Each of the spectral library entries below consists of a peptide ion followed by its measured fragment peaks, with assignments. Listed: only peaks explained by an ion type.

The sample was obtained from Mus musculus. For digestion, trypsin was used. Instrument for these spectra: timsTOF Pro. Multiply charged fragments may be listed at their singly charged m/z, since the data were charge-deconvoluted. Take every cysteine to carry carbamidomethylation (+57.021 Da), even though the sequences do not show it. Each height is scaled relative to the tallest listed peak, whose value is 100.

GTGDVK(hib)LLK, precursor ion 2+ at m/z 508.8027
(260.198,2)[y2] (331.126,4)[b4] (373.280,5)[y3] (402.200,2)[a5] (420.761,2)[y7-H2O²⁺]
(430.191,4)[b5] (480.291,8)[y8²⁺] (486.254,3)[GDVK(hib) internal] (542.321,2)[DVK(hib)L internal] (587.411,23)[y4]
(644.322,4)[b6] (686.479,21)[y5] (739.398,2)[b7-H2O] (757.411,4)[b7] (801.509,13)[y6]
(842.500,2)[a8] (852.485,4)[b8-H2O] (858.529,100)[y7] (870.494,6)[b8] (1016.600,47)[parent]
ID confidence: good, 90%